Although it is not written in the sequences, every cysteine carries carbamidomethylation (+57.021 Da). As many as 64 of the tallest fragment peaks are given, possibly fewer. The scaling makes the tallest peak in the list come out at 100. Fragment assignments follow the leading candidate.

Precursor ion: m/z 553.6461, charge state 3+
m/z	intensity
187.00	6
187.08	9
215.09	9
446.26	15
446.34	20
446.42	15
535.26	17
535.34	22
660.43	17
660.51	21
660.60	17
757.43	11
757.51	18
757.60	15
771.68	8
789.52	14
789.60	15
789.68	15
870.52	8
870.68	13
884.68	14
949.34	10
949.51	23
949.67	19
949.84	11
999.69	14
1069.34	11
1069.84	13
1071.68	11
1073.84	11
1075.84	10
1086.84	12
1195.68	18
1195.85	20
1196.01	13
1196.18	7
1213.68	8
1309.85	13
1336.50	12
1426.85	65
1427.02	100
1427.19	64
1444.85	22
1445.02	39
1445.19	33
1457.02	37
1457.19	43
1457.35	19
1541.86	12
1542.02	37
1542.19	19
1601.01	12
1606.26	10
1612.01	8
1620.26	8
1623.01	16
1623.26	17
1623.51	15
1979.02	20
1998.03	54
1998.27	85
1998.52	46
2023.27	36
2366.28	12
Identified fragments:
446.34 y4
660.51 y6
757.51 b7
789.60 y7
870.68 b8
999.69 b9
1195.85 b11-18
1213.68 b11
1445.02 y13
First choice: TILNLSDLETLGLEK, probability 50%; alternatively something else, probability 50%
Neutral mass: 1657.916 Da

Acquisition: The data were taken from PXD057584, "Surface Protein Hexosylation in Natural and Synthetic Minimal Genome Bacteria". The study's record names Mycoplasmoides genitalium G37 and Mycoplasma mycoides subsp. capri str. GM12. Sample conditions: strain: JCVI-Syn3A; material: membrane-enriched cell fraction; genotype: synthetic minimal genome; medium: SP4 medium with 3 mg/mL maltose; time: stationary phase; extract: trypsin/Lys-C digest, C18 cleanup. The digest was prepared with trypsin. The experiment used LTQ Orbitrap Velos Pro as its mass spectrometer. Expect fragment mass errors of up to 0.5 m/z.